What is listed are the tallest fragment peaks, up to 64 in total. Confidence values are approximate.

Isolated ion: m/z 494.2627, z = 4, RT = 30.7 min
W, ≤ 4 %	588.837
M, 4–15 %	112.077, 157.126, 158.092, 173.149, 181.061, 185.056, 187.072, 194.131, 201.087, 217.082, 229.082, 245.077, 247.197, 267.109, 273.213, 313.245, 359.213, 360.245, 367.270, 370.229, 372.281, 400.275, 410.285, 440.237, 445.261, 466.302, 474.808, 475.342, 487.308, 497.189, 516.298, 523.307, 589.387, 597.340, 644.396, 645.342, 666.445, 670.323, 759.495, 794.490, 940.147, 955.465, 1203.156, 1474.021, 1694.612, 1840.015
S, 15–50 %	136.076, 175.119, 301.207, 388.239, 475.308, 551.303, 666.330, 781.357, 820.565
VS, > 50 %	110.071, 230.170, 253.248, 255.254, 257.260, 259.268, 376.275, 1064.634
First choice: (+229.16)-ASYDDEDESK(+229.16)K(+229.16), probability 0.99
Modified residues: a TMT 6/10/11-plex tag on the N-terminus, a TMT 6/10/11-plex tag on K10 and a TMT 6/10/11-plex tag on K11 | Mass error: +1.0 ppm | Intensity explained: 46% | Bonds covered: 10 of 10 | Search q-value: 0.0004 | Protein match: Transmembrane protein (KIW84_076844, A0A9D5A412) | Residues: 36-46 | Protein's organism: Pisum sativum | Order taken from the database: none
Ions assigned:
Imm-Y	136.076
intact tag	230.170
a1	273.213
b1	301.207
a2	360.245
y2++	367.270
b2-H2O	370.229
y1	376.275
b2	388.239
y4-H2O++	466.302
y4++	475.308
a3	523.307
b3	551.303
y6++	597.340
b4	666.330
b5	781.357
y3	820.565
y5	1064.634

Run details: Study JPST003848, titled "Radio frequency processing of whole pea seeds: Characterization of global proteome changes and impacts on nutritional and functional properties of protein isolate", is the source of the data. The sample is from Lathyrus oleraceus subsp. oleraceus. Digestion: trypsin. These spectra were measured on Q Exactive.